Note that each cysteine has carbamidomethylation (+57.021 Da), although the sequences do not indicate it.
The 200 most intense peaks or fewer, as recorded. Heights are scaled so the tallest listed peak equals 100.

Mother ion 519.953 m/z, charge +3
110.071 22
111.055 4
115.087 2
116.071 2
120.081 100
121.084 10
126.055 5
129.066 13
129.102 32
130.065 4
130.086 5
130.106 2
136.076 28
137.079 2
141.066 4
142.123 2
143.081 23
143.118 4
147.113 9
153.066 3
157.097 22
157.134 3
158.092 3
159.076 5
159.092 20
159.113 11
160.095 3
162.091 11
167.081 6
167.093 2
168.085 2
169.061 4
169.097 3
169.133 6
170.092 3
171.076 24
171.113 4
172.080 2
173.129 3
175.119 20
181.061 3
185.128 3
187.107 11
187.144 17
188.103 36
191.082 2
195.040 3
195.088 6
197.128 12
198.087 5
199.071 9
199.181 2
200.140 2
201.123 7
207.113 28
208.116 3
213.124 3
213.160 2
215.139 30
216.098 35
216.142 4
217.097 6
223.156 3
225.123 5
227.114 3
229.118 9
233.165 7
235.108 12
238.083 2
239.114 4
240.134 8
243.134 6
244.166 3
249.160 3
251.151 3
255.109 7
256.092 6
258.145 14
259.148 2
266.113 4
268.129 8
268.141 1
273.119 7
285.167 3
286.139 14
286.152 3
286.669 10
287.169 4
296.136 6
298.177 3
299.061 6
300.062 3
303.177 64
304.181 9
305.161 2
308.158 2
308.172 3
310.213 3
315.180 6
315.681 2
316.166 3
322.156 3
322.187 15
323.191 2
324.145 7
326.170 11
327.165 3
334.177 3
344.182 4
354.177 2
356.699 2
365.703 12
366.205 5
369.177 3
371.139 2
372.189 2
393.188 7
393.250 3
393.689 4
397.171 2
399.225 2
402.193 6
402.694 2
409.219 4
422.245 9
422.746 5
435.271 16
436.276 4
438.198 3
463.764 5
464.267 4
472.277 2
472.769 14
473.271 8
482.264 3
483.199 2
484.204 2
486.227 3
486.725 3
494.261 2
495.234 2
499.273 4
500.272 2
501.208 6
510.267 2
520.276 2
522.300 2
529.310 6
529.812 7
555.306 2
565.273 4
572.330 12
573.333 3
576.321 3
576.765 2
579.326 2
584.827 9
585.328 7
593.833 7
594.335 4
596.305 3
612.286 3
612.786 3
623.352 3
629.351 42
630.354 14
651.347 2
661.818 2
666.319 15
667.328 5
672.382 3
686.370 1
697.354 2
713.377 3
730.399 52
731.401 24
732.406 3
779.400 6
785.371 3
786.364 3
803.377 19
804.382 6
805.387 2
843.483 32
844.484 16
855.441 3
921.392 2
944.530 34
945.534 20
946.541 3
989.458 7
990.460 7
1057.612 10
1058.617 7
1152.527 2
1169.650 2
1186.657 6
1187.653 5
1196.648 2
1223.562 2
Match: NTGVELTLTGHIFR
Probability: 0.99
Other contenders: none found
PTMs: none
Chemical formula: C69H112N20O21
Theoretical neutral mass: 1556.8311 Da
Explained intensity: 61%
Neutral mass: 1556.837 Da
Residues the ladder does not order: N1-T2
What each peak is:
H immonium	110.071
F immonium	120.081
F immonium iso1	121.084
int. GV-CO	129.102
int. GV-CO iso1	130.106
int. TG-H2O	141.066
int. GV	157.097
y1-NH3	158.092
int. TG	159.076
int. GH-CO	167.093
y1	175.119
int. LT-CO	187.144
a2	188.103
int. GH	195.088
int. LT-H2O	197.128
b2-H2O	198.087
b2-NH3	199.071
int. VE-CO	201.123
int. LT	215.139
b2	216.098
int. LT iso1	216.142
int. HI-CO	223.156
int. EL-H2O	225.123
int. VE	229.118
int. TGV-H2O	240.134
int. EL	243.134
int. HI	251.151
b3-H2O	255.109
b3-NH3	256.092
int. TGV	258.145
int. TGV iso1	259.148
int. GVE-H2O	268.129
b3	273.119
int. GVE	286.139
y4²⁺	286.669
y4²⁺ iso1	287.169
int. TGH	296.136
y2-NH3	305.161
int. GHI	308.172
y5²⁺	315.180
y5²⁺ iso1	315.681
y2	322.187
y2 iso1	323.191
int. ELT-H2O	326.170
int. ELT	344.182
b4-H2O	354.177
y6-H2O²⁺	356.699
y6²⁺	365.703
y6²⁺ iso1	366.205
b4	372.189
int. GVEL	399.225
int. LTGH	409.219
y7²⁺	422.245
y7²⁺ iso1	422.746
y3	435.271
y3 iso1	436.276
y8-H2O²⁺	463.764
y8-H2O²⁺ iso1	464.267
y8²⁺	472.769
y8²⁺ iso1	473.271
y9²⁺	529.310
y9²⁺ iso1	529.812
y4-NH3	555.306
y4	572.330
y4 iso1	573.333
y10-H2O²⁺	584.827
y10-H2O²⁺ iso1	585.328
y10²⁺	593.833
y10²⁺ iso1	594.335
b6-H2O	596.305
y5	629.351
y5 iso1	630.354
b7-H2O	697.354
y6-NH3	713.377
y6	730.399
y6 iso1	731.401
y6 iso2	732.406
y7	843.483
y7 iso1	844.484
y8	944.530
y8 iso1	945.534
y8 iso2	946.541
y9	1057.612
y9 iso1	1058.617
y10	1186.657
y10 iso1	1187.653

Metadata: Protein digestion was performed with trypsin. Run on Q Exactive, fragmented with HCD.